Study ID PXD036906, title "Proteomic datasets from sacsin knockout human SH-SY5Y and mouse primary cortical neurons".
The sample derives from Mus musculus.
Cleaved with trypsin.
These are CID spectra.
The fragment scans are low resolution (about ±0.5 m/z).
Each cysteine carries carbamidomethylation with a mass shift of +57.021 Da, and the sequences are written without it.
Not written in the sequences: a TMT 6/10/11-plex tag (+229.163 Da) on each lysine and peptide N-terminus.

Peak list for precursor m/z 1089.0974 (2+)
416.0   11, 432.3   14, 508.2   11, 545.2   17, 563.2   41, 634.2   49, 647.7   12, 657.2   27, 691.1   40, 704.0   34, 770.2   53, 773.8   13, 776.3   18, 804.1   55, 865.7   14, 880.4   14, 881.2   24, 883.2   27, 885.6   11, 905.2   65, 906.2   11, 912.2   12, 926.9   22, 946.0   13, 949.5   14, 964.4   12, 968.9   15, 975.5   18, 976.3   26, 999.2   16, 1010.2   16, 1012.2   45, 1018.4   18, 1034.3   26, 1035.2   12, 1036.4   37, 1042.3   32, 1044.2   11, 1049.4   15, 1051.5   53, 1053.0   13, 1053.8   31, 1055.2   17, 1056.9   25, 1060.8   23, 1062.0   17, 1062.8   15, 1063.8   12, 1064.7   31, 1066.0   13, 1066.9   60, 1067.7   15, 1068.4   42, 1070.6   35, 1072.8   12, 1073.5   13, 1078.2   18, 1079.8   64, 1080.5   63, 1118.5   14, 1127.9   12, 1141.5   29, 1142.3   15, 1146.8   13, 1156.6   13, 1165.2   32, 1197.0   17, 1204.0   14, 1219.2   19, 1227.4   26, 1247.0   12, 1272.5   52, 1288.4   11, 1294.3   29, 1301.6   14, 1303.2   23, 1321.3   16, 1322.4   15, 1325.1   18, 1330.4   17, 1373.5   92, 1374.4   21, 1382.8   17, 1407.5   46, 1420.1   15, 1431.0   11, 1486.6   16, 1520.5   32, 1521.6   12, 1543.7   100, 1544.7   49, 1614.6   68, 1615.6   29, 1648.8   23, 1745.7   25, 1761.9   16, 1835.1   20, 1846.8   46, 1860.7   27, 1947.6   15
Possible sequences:
1. TTMAGLTMEELIQLVAAR - 99%
Formula: C91[13C]4H166N23[15N]O29S2; Monoisotopic mass: 2176.1799 Da; Bonds covered: 15 of 17; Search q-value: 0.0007; Species: Mus musculus; Measured neutral mass: 2176.180 Da; Order not shown by the fragments: A16-R18
Labelled peaks: [(416.0, "y4"), (657.2, "y6 +QL"), (770.2, "y7 +I"), (883.2, "y8 +L"), (1012.2, "y9 +E"), (1141.5, "y10 +E"), (1272.5, "y11 +M"), (1373.5, "y12 +T"), (1486.6, "y13 +L"), (1543.7, "y14 +G"), (1614.6, "y15 +A"), (1745.7, "y16 +M"), (1846.8, "y17 +T"), (432.3, "b2 +TT"), (563.2, "b3 +M"), (634.2, "b4 +A"), (691.1, "b5 +G"), (804.1, "b6 +L"), (905.2, "b7 +T"), (1036.4, "b8 +M"), (1165.2, "b9 +E"), (1294.3, "b10 +E"), (1407.5, "b11 +L"), (1520.5, "b12 +I"), (1648.8, "b13 +Q"), (1761.9, "b14 +L"), (1860.7, "b15 +V"), (545.2, "b3-H2O"), (1018.4, "b8-H2O"), (776.3, "a6"), (1079.8, "prec-H2O++"), (906.2, "b7 iso1"), (1142.3, "y10 iso1"), (1374.4, "y12 iso1"), (1521.6, "b12 iso1"), (1544.7, "y14 iso1"), (1615.6, "y15 iso1")]